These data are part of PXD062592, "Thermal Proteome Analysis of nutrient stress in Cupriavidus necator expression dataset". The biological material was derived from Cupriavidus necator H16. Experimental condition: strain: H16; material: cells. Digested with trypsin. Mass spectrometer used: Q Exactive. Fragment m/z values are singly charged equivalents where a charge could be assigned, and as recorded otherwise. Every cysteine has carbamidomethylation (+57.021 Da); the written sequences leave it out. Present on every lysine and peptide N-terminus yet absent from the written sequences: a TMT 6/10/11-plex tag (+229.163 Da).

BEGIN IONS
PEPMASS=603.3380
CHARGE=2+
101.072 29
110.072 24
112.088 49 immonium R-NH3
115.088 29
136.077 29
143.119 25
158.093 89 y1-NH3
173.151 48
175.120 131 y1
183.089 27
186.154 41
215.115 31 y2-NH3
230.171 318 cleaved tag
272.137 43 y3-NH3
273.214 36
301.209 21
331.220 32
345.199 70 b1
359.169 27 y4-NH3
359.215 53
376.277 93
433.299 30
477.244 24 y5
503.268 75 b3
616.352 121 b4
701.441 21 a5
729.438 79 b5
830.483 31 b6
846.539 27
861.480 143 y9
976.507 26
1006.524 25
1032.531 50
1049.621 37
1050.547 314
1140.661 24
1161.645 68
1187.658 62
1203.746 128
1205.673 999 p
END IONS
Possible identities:
  DGTLLTSGGR: very high
Mods: only the fixed ones
Formula: C47[13C]4H89N14[15N]O18
Precursor error: -0.0 ppm
Intensity explained: 64%
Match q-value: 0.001
Protein: Phosphoribosylamine--glycine ligase (purD, Q0KD60)
Stretches of unproven order: G2-T3, S7-G9